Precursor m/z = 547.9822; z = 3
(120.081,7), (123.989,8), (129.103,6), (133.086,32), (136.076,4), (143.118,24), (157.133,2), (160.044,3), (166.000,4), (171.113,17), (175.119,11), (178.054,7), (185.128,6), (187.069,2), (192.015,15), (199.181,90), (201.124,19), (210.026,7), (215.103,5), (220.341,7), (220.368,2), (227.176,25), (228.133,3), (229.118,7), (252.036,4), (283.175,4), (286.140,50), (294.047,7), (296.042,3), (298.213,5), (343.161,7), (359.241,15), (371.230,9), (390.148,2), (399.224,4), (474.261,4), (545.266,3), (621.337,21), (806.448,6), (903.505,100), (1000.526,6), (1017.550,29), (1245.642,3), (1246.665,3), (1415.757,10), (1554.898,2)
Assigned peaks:
* 120.081 = Imm-F
* 143.118 = internal-AV-CO
* 157.133 = internal-IA-CO
* 171.113 = internal-AV
* 175.119 = y1
* 185.128 = internal-IA
* 199.181 = a2
* 201.124 = internal-DI-CO
* 215.103 = internal-VD
* 227.176 = b2
* 228.133 = internal-IN
* 229.118 = internal-DI
* 283.175 = internal-PGK
* 286.140 = internal-AVD
* 298.213 = b3
* 343.161 = internal-DIN
* 359.241 = y3
* 399.224 = internal-IAVD
* 474.261 = y4
* 621.337 = y5
* 806.448 = y7
* 903.505 = y8
* 1000.526 = y9-NH3
* 1017.550 = y9
* 1245.642 = y11
* 1415.757 = y13
Proposed sequence: IIAVDINPGKFDIAR (high, 99%)
Modifications: none; Molecular formula: C75H124N20O21; Calculated monoisotopic mass: 1640.9250 Da; Measured neutral mass: 1640.925 Da; Order not fixed by the main ion series: D5-I6, G9-K10, I13-A14

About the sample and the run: Enzymatic digestion was performed using trypsin. Recorded on Orbitrap Fusion. Fragment m/z values are singly charged equivalents where a charge could be assigned, and as recorded otherwise.